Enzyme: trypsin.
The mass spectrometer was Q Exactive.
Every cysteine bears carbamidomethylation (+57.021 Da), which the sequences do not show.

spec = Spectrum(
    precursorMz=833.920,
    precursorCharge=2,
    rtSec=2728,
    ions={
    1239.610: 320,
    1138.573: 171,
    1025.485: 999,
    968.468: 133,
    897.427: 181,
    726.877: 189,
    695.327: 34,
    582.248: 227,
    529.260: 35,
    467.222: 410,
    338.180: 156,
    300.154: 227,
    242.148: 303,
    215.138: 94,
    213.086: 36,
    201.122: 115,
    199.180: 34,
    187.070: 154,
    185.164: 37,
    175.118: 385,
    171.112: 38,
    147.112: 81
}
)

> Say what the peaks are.
171.11 = int IG, 175.12 = y1, 187.07 = b2, 215.14 = int TI, 242.15 = int LQ, 300.15 = b3, 338.18 = y2, 467.22 = y3, 529.26 = b5, 582.25 = y4, 695.33 = y5, 897.43 = y7, 968.47 = y8, 1025.49 = y9, 1138.57 = y10, 1239.61 = y11

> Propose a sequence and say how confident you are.
GELQTIGATTLDEYR
Assignment confidence: 99%